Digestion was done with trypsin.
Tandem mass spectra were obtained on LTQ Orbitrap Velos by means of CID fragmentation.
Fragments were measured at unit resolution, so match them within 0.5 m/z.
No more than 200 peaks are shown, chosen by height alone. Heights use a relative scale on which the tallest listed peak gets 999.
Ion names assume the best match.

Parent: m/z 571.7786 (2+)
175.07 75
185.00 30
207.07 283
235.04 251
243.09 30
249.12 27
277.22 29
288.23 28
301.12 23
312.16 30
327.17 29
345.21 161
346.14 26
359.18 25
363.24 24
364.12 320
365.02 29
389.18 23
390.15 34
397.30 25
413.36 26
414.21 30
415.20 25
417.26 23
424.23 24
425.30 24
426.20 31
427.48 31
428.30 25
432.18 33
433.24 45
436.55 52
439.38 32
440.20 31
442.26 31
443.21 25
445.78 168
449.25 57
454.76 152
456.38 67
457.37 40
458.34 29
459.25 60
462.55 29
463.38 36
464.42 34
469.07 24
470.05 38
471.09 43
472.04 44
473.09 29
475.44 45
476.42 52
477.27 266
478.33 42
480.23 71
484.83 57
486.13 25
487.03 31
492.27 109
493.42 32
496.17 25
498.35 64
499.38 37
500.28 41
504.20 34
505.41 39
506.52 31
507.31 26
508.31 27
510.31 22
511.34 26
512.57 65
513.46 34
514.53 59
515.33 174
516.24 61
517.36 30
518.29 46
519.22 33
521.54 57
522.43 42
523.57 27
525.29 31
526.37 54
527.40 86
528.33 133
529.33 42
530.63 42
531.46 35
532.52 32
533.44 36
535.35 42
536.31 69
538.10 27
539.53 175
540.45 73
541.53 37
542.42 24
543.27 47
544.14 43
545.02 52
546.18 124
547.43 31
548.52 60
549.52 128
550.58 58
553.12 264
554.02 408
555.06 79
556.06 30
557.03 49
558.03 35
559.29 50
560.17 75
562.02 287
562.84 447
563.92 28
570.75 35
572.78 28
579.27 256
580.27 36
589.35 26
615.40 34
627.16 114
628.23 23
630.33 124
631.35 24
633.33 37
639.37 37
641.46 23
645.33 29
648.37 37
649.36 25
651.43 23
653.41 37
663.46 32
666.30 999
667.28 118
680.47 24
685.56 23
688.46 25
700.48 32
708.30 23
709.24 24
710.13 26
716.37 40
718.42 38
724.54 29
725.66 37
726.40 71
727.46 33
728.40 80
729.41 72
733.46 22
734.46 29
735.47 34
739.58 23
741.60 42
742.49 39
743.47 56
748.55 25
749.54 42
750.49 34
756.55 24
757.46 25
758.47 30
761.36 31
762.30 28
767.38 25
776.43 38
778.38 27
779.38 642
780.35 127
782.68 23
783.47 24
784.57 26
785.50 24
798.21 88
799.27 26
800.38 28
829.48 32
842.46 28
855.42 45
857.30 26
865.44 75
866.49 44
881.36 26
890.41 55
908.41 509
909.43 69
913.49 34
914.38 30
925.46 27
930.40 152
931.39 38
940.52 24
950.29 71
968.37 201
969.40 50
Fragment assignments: y_1 = 175.07; a_2 = 207.07; b_2 = 235.04; y_2 = 288.23; y_3 = 345.21; b_3 = 364.12; b_3 isotope = 365.02; y_8-H2O++ = 445.78; y_8++ = 454.76; b_4 = 477.27; b_4 isotope = 478.33; y_4 = 492.27; y_4 isotope = 493.42; y_9++ = 528.33; b_5-H2O = 546.18; p-H2O++ = 562.84; y_5 = 579.27; y_5 isotope = 580.27; y_6 = 666.30; y_6 isotope = 667.28; y_7 = 779.38; b_7 = 798.21; b_7 isotope = 799.27; y_8 = 908.41; y_8 isotope = 909.43; b_9 = 968.37; b_9 isotope = 969.40
Suggested sequence: SFELSSM(+15.99)GIR
Certainty: 0.99
Modified residues: oxidation on M7
Bonds covered: 9 of 9
Neutral mass: 1141.543 Da
Residues whose order the peaks leave open: none